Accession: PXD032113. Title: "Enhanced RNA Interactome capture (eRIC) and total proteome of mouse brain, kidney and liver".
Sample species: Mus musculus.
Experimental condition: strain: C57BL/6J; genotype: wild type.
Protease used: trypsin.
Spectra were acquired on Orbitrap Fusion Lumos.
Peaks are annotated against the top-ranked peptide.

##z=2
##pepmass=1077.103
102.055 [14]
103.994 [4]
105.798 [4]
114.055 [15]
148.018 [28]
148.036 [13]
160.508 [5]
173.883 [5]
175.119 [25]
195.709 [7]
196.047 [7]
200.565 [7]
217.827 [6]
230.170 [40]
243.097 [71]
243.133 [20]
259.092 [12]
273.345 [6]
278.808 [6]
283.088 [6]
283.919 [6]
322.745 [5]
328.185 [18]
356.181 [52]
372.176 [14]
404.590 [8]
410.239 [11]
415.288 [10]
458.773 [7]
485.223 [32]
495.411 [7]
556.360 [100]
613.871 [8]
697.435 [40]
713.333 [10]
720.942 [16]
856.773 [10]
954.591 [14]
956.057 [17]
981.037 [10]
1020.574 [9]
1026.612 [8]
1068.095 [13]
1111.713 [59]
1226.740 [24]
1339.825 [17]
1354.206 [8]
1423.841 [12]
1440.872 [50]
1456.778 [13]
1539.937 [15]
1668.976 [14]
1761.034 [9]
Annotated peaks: 175.12 -> y1 | 697.44 -> y6 | 1111.71 -> y8 | 556.36 -> y8^2 | 1226.74 -> y9 | 613.87 -> y9^2 | 1339.83 -> y10 | 1440.87 -> y11 | 720.94 -> y11^2 | 1539.94 -> y12 | 1668.98 -> y13 | 956.06 -> y15^2 | 1020.57 -> y16^2 | 114.06 -> b1 | 243.10 -> b2 | 356.18 -> b3 | 485.22 -> b4 | 713.33 -> b6 | 1456.78 -> b11 | 1423.84 -> y11-NH3 | 981.04 -> b16-H2O^2 | 328.19 -> a3 | 1068.10 -> p-H2O^2 | 243.13 -> internal EL | 259.09 -> internal EE | 372.18 -> internal ELE | 410.24 -> internal PLQA | 415.29 -> internal GK(+229.16) | 102.06 -> immonium E | 230.17 -> cleaved tag
Sequences that fit: {"(+42.01)-AELEEVTLDGK(+229.16)PLQALR": "confident"}
Share of listed intensity explained: 80%
Bond coverage: 11 of 16
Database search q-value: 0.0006
Source protein: Apoptotic chromatin condensation inducer in the nucleus (Acin1, Q9JIX8)
Protein's organism: Mus musculus
Neutral mass: 2152.191 Da